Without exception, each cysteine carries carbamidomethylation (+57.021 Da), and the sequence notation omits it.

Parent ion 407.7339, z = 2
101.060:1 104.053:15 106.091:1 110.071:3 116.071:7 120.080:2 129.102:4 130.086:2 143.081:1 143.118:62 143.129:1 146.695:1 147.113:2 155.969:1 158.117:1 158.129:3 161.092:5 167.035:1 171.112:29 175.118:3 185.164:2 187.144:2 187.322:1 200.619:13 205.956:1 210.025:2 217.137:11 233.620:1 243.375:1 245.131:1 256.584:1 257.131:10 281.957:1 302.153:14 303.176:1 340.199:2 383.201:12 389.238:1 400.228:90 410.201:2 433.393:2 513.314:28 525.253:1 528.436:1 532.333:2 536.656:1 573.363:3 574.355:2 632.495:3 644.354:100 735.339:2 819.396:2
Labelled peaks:
* 644.354 = y6
* 400.228 = y4
* 143.118 = a2
* 171.112 = b2
* 513.314 = y5
* 104.053 = immonium M
* 302.153 = b3
* 200.619 = y4(2+)
* 383.201 = y4-17
* 217.137 = int ML-28
* 175.118 = y1
* 303.176 = y3
* 245.131 = int ML
Best match: AVMLPGAR
Certainty: 0.99
PTMs: none; Chemical formula: C35H63N11O9S; Calculated mass: 813.4531 Da; Error: +0.2 ppm; Share of listed intensity explained: 81%; Source protein: 5'-3' exoribonuclease 2 (XRN2, Q9H0D6); Residues: 768-775; Observed mass: 813.453 Da; Order taken from the database: A1-V2, G6-A7

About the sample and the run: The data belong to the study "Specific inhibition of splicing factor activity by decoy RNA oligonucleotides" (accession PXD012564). This sample is of Homo sapiens origin. The sample: strain: HEK293; material: nuclear extract; extract: biotinylated RNA oligonucleotide pull-down. The proteins underwent trypsin digestion. The peptides were measured on Q Exactive. Multiply charged fragments may be listed at their singly charged m/z, since the data were charge-deconvoluted.